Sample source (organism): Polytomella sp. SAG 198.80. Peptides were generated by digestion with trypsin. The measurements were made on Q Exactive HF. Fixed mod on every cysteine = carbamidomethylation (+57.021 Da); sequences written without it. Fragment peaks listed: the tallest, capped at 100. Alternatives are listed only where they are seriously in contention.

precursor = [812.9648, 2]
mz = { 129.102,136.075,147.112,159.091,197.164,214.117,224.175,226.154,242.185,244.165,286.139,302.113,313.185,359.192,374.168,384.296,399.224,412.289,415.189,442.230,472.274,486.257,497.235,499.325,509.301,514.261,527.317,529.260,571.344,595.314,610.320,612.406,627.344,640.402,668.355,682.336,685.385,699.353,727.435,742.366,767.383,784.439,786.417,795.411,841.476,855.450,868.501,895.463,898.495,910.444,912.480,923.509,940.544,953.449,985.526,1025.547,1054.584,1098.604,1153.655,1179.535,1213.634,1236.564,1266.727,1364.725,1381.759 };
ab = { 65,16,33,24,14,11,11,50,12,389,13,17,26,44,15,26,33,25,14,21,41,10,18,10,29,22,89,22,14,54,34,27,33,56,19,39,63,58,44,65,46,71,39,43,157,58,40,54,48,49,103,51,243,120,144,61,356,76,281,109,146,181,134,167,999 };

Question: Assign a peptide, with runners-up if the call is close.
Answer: {"KLGLDLSNVNVIDPK": 0.99}

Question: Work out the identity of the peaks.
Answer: 129.102 y1-H2O; 147.112 y1; 214.117 NV internal; 224.175 b2-H2O; 226.154 y2-H2O; 242.185 b2; 244.165 y2; 286.139 GLD internal; 313.185 VNV internal; 359.192 y3; 384.296 a4; 399.224 LGLD internal; 412.289 b4; 415.189 SNVN internal; 442.230 NVID internal; 472.274 y4; 499.325 a5; 509.301 b5-H2O; 527.317 b5; 571.344 y5; 612.406 a6; 640.402 b6; 668.355 y6-NH3; 685.385 y6; 727.435 b7; 841.476 b8; 898.495 y8; 923.509 b9-NH3; 940.544 b9; 985.526 y9; 1054.584 b10; 1098.604 y10; 1153.655 b11; 1213.634 y11; 1266.727 b12; 1364.725 b13-NH3; 1381.759 b13